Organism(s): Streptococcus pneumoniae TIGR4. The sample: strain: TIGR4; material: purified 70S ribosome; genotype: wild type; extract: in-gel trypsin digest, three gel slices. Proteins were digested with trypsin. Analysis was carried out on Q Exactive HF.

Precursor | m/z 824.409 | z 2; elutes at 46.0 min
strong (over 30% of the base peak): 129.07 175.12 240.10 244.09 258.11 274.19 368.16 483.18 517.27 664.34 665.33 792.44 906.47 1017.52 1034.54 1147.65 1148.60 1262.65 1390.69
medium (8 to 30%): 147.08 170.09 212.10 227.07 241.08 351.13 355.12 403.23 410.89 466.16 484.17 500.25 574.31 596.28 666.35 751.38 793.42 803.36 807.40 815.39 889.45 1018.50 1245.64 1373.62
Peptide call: EQQDLQNKFNEVR (prob. 99%)
Theoretical neutral mass: 1646.8012 Da
Matched intensity: 66%
Backbone bonds with an ion: 11 of 12
Order not fixed by the main ion series: E1-Q2
Matched peaks:
* 175.12 = y1+
* 274.19 = y2+
* 403.23 = y3+
* 517.27 = y4+
* 664.34 = y5+
* 792.44 = y6+
* 906.47 = y7+
* 1034.54 = y8+
* 574.31 = y9++
* 1262.65 = y10+
* 258.11 = b2+
* 889.45 = y7-NH3+
* 751.38 = y12-NH3++
* 240.10 = b2-H2O+
* 241.08 = b2-NH3+
* 368.16 = b3-H2O+
* 483.18 = b4-H2O+
* 815.39 = precursor-H2O++
* 244.09 = internal-QD